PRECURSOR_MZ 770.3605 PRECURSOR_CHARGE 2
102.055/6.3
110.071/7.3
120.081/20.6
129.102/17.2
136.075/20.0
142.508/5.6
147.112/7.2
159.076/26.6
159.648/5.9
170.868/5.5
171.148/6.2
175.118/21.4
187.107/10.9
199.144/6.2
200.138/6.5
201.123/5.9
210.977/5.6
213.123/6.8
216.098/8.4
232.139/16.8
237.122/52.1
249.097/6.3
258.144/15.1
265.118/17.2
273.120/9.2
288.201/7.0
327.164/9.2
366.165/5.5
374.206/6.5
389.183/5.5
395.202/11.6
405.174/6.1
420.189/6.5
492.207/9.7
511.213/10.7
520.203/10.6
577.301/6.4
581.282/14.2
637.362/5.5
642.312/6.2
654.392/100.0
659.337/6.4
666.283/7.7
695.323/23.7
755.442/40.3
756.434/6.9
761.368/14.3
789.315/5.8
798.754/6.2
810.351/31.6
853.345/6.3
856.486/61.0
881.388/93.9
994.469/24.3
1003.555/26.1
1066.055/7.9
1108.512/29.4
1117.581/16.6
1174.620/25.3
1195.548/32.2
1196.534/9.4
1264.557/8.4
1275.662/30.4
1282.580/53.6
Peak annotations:
175.12	y1
232.14	y2
395.20	y3
581.28	y4
695.32	y5
810.35	y6
881.39	y7
994.47	y8
1108.51	y9
1195.55	y10
1282.58	y11
159.08	b2
258.14	b3
659.34	b7
1264.56	y11-H2O
327.16	b4-H2O
642.31	b7-NH3
187.11	internal VS
136.08	imm Y
Sequence: TGVSSNIADNWYGR 99%
Elemental formula: C66H98N20O23
Calculated monoisotopic mass: 1538.7114 Da
Precursor mass error: -3.2 ppm
Matched intensity: 41%
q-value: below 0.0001
Probably mixed in: TYTGNFTTPPTALR, charge 2, m/z 770.39; its peaks: b2 265.12, y2 288.20, b3 366.17, y6 654.39, y7 755.44, y8 856.49, y9 1003.56, y11 1174.62, y12 1275.66

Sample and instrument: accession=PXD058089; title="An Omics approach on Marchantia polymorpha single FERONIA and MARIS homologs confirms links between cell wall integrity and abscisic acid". The sample originates from Marchantia polymorpha. Enzymatic digestion was performed using trypsin. Fragmentation by HCD; spectra measured on Q Exactive Plus.